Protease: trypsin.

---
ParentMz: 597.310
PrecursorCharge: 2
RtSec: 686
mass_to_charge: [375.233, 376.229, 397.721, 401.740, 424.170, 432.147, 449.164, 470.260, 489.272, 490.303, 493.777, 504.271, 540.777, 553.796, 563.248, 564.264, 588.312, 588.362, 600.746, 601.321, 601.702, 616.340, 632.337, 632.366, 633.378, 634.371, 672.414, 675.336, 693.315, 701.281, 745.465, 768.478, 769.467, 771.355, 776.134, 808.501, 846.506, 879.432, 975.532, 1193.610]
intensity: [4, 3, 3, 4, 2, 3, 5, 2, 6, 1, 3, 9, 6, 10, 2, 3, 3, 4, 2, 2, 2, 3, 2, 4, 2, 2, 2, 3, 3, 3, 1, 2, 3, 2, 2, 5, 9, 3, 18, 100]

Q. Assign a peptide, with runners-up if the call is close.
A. SMETLKETVR
Probability: 0.99

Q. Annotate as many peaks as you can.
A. 375.23 y3 | 449.16 b4 | 504.27 y4 | 553.80 y9++ | 588.31 parent-H2O++ | 632.37 y5 | 745.47 y6 | 846.51 y7 | 975.53 y8 | 1193.61 parent